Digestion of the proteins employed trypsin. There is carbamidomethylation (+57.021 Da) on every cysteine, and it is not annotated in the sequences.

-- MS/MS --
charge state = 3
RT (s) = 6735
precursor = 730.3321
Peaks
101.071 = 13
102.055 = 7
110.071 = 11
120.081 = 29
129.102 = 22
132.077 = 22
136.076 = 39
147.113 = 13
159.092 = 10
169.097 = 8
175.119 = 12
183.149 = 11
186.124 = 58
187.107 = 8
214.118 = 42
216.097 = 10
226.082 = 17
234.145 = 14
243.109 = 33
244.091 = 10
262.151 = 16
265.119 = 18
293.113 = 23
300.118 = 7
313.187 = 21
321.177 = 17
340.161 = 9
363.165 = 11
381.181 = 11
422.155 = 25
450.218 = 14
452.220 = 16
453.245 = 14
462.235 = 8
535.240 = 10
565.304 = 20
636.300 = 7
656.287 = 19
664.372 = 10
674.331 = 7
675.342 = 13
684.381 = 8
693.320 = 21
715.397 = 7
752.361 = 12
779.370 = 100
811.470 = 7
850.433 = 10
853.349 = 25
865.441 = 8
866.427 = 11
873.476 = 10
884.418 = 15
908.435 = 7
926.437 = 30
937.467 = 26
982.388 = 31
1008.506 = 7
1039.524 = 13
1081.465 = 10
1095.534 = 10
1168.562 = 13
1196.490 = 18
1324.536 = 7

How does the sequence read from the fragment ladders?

The precursor at m/z 730.3321 with charge 3+ has a neutral mass of 2187.974 Da.

Here is the y series, read from the C-terminus and starting from water plus a proton (19.018):
y1 147.113: +128.095 = K
y2 234.145: +87.032 = S
y3 321.177: +87.032 = S
y4 450.218: +129.041 = E
y5 636.300: +186.082 = W
y6 693.320: +57.020 = G
y7 853.349: +160.029 = C(+57.02)
y8 982.388: +129.039 = E
y9 1081.465: +99.077 = V
y10 1196.490: +115.025 = D
y11 1324.536: +128.046 = Q
Difference between MH+ and the last y ion: 864.45 = an unread stretch

b ions read from the N-terminal end; the starting point is a proton (1.007):
b2 243.109: +242.102 = a gap, perhaps N + Q
b3 340.161: +97.052 = P
b4 453.245: +113.084 = L/I
b? 752.361: +299.116 = an unread stretch
b? 865.441: +113.080 = L/I

Partial sequence: (242.102 Da)PL(299.116 Da)LQDVECGWESSK. Each L may be isoleucine.

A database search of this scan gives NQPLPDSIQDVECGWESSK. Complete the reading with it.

242.102: NQ, 242.102 by calculation
299.116: PDS, 299.112 by calculation
Total: 2187.974 Da calculated, 2187.974 Da from the precursor.

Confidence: confident, 99%
Peak assignments: y1+ = 147.11; y2+ = 234.15; y3+ = 321.18; y4+ = 450.22; y5+ = 636.30; y6+ = 693.32; y7+ = 853.35; y8+ = 982.39; y9+ = 1081.47; y10+ = 1196.49; y11+ = 1324.54; b2+ = 243.11; b3+ = 340.16; b4+ = 453.25; b7+ = 752.36; b8+ = 865.44; y1-H2O+ = 129.10; b2-NH3+ = 226.08; int(PDS) = 300.12; int(PDSIQD) = 656.29; imm. Q = 101.07; imm. E = 102.06; imm. W = 159.09